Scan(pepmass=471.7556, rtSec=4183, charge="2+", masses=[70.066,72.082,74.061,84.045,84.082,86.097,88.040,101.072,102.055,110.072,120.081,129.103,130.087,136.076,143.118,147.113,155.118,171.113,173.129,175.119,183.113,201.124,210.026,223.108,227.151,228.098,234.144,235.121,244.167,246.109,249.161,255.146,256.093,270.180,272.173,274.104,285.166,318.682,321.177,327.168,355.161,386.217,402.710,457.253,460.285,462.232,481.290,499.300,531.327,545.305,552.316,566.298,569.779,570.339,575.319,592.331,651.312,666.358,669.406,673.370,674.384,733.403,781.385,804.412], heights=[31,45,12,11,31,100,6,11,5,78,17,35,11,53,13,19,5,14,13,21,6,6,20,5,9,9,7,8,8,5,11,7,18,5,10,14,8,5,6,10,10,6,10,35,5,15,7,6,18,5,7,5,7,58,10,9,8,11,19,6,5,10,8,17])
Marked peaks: 86.10: Imm-L/I; 570.34: y5; 72.08: Imm-V; 457.25: y4; 70.07: Imm-P; 175.12: y1; 669.41: y6; 256.09: b3-H2O; 274.10: b3; 74.06: Imm-T; 355.16: b4-H2O; 272.17: y2; 255.15: y2-NH3; 88.04: a1; 386.22: y3; 246.11: a3
Sequences that fit:
1. DGTVLANPR [99%]
Mass error: +3.8 ppm | Matched intensity: 39% | Source protein: tRNA N6-adenosine threonylcarbamoyltransferase (Osgep, Q8BWU5)

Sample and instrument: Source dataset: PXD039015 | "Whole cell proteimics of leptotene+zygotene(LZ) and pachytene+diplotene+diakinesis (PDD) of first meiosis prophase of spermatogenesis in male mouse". The biological source of the sample is Mus musculus. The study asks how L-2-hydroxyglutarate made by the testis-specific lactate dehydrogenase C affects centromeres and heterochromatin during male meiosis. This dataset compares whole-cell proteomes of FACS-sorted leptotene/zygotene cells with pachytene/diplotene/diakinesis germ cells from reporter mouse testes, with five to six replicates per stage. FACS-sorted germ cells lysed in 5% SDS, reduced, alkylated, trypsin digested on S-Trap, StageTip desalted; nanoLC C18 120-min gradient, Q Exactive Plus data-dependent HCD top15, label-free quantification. Protease: trypsin. Mass spectrometer: Q Exactive Plus. Fragmentation method: HCD.